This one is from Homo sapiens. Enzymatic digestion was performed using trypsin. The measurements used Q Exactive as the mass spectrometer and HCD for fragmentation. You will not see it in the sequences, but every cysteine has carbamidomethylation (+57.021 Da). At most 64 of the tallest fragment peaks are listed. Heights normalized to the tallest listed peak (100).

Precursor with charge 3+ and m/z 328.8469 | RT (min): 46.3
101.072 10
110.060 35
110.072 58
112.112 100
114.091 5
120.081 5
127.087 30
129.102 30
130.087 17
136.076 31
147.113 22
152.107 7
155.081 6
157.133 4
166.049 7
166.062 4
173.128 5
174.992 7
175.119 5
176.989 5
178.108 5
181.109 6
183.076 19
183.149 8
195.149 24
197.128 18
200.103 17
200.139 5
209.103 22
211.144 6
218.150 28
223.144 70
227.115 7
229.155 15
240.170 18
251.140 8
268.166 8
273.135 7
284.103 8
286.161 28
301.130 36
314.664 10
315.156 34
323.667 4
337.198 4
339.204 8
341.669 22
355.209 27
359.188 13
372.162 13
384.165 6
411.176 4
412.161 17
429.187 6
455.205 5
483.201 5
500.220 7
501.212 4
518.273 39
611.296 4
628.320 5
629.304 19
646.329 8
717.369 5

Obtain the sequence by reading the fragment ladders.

The neutral mass calculated from the precursor m/z 328.8469 and charge 3+ is 983.519 Da.

Start at 19.018 (water plus a proton) and follow the y series from the C-terminus:
y1 147.113: +128.095 = K
y2 218.150: +71.037 = A
y3 355.209: +137.059 = H
y4 518.273: +163.064 = Y
y5 646.329: +128.056 = Q
y6 717.369: +71.040 = A
The gap from the last y ion to the whole peptide (MH+) is 267.16, which corresponds to an unassigned stretch

b series (read from the N-terminus; start 1.007, a proton):
b 155.081: +154.074 = a gap consistent with G + P
b 268.166: +113.085 = L/I
b 339.204: +71.038 = A

Partial sequence: [154.074]LAQYHAK. L = Leu or Ile.

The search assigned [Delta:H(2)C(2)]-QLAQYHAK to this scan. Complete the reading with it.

Gap 154.074 -> [Delta:H(2)C(2)]-Q (154.074)
Its calculated mass is 983.519 Da, and the precursor gives 983.519.

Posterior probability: 90%
Annotation: 110.072 [imm H] | 518.273 [y4] | 315.156 [y5-NH3^2] | 136.076 [imm Y] | 127.087 [a1] | 129.102 [y1-H2O] | 218.150 [y2] | 355.209 [y3] | 147.113 [y1] | 629.304 [y5-NH3] | 240.170 [a2] | 130.087 [y1-NH3] | 359.188 [y6^2] | 101.072 [imm Q] | 268.166 [b2] | 646.329 [y5] | 251.140 [b2-NH3] | 339.204 [b3] | 155.081 [b1] | 429.187 [internal QYH] | 200.139 [y2-H2O] | 717.369 [y6] | 178.108 [y3^2] | 337.198 [y3-H2O] | 323.667 [y5^2]